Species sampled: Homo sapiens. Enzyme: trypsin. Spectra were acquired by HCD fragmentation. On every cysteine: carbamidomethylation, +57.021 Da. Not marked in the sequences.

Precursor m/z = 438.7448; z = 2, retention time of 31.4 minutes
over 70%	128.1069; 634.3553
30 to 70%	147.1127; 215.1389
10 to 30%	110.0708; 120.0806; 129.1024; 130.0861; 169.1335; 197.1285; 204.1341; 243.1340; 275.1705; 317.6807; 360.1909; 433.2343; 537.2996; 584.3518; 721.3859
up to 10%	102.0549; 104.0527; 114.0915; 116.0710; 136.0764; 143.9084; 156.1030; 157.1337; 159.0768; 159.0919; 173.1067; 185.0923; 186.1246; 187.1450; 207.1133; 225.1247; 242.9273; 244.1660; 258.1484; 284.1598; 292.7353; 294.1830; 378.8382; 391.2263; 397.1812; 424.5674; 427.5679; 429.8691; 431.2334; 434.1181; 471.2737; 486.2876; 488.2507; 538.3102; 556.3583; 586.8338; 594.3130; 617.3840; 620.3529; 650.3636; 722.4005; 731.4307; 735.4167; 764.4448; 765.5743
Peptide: (+42.01)-LSPVYAGK (99%)
Mods: acetylation on the N-terminus
Molecular formula: C41H65N9O12
Matched intensity: 68%
Cleavages seen: 6 of 7
Protein match: von Willebrand factor (VWF, P04275)
Protein's organism: Homo sapiens
Neutral mass: 875.475 Da
Ion assignments: a1 at 128.1069 | y1-H2O at 129.1024 | y1-NH3 at 130.0861 | immonium Y at 136.0764 | y1 at 147.1127 | b1 at 156.1030 | internal PV-CO at 169.1335 | internal SP at 185.0923 | y2-H2O at 186.1246 | internal PV at 197.1285 | y2 at 204.1341 | a2 at 215.1389 | b2-H2O at 225.1247 | b2 at 243.1340 | y3-NH3 at 258.1484 | y3 at 275.1705 | internal SPV at 284.1598 | y6(2+) at 317.6807 | internal PVY at 360.1909 | internal PVYAG at 488.2507 | y5 at 537.2996 | y6 at 634.3553 | y7 at 721.3859